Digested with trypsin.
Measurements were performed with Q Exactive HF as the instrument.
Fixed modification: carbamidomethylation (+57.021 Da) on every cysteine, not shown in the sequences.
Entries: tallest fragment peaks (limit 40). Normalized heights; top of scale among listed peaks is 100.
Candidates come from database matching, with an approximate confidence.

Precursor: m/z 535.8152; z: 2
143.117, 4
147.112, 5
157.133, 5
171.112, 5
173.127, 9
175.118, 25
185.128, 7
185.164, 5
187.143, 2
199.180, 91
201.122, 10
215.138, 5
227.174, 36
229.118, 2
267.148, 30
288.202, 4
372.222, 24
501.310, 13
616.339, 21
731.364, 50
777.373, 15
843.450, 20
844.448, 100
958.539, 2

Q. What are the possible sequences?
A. IIIDDVNLR [99%]

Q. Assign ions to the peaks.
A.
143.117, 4 [none]
147.112, 5 [none]
157.133, 5 [none]
171.112, 5 [none]
173.127, 9 [none]
175.118, 25 [y1]
185.128, 7 [none]
185.164, 5 [none]
187.143, 2 [none]
199.180, 91 [a2]
201.122, 10 [internal ID-CO]
215.138, 5 [none]
227.174, 36 [b2]
229.118, 2 [internal ID]
267.148, 30 [none]
288.202, 4 [y2]
372.222, 24 [none]
501.310, 13 [y4]
616.339, 21 [y5]
731.364, 50 [y6]
777.373, 15 [none]
843.450, 20 [none]
844.448, 100 [y7]
958.539, 2 [none]

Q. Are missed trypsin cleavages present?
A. None present.